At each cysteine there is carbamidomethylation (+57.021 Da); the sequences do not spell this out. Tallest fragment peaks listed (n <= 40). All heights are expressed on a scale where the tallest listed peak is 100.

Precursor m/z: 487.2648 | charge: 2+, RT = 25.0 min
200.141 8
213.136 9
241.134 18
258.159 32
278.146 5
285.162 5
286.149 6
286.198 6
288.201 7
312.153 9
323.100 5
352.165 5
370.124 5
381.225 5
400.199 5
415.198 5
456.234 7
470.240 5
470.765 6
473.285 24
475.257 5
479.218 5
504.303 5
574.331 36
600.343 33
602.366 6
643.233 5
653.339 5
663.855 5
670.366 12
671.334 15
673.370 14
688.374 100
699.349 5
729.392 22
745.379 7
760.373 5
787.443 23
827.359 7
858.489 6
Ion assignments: 258.159 -> a2 | 286.149 -> b2 | 288.201 -> y2 | 400.199 -> b3 | 473.285 -> y4 | 574.331 -> y5 | 670.366 -> y6-H2O | 671.334 -> y6-NH3 | 688.374 -> y6 | 787.443 -> y7
Proposed peptide: WVNTGQLR
Reliability: 0.99
Lower-ranked matches: none in contention
PTMs: none; Calculated mass: 972.5141 Da; Precursor mass error: +1.0 ppm; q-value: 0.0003; Measured neutral mass: 972.515 Da

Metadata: Taxonomy: Caulobacter vibrioides NA1000. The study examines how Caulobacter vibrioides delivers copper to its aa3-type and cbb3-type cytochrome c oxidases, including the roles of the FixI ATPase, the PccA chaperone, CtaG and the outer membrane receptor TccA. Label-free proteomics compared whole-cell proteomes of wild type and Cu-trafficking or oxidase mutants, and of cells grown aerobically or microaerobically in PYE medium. Conditions of this sample: strain: NA1000; material: whole cells. Protein cleavage by trypsin. Instrument | timsTOF Pro.